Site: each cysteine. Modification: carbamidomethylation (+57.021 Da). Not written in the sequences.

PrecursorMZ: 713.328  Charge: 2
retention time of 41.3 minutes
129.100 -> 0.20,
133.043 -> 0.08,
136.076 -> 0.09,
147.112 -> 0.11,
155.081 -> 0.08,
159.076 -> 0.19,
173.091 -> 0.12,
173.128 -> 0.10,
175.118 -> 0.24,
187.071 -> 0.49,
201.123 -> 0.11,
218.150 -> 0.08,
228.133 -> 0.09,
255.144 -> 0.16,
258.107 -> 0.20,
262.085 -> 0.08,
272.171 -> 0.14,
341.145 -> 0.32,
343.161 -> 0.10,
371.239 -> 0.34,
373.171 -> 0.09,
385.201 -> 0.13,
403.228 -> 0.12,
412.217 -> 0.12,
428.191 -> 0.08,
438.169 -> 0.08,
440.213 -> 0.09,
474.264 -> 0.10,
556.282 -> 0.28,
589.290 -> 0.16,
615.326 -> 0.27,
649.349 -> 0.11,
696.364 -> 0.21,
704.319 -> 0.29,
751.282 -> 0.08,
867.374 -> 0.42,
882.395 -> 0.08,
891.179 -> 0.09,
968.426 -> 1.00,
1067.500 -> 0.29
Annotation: Y immonium = 136.076, y1+ = 147.112, internal-AT-H2O = 155.081, a2+ = 159.076, internal-AT = 173.091, b2+ = 187.071, y2-NH3+ = 201.123, y2+ = 218.150, b3+ = 258.107, b4-H2O+ = 341.145, y4+ = 403.228, b5-H2O+ = 440.213, y5+ = 474.264, y6+ = 589.290, y7+ = 704.319, y8+ = 867.374, y9+ = 968.426, y10+ = 1067.500
Top hit: GEATVTYDDANAAK
ID confidence: 0.99
Modifications: none
Monoisotopic mass: 1424.6420 Da
Bonds covered: 11 of 13
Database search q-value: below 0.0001
Source protein: RRM domain-containing protein (g.10940, A0A1B6ELN6)
Precursor neutral mass: 1424.641 Da
Residues whose order the peaks leave open: G1-E2, N11-A12

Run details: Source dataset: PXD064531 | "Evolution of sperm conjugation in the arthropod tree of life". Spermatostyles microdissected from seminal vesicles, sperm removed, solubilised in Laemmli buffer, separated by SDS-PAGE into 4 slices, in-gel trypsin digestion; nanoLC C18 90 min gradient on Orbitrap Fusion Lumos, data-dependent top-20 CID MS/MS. Sample conditions: organism: Cuerna striata; material: spermatostyles (pooled from several males); extract: SDS-PAGE gel slice, in-gel tryptic digest; fraction: gel slice 4. Peptides were produced with trypsin as the protease. The measurements were made on Orbitrap Fusion Lumos.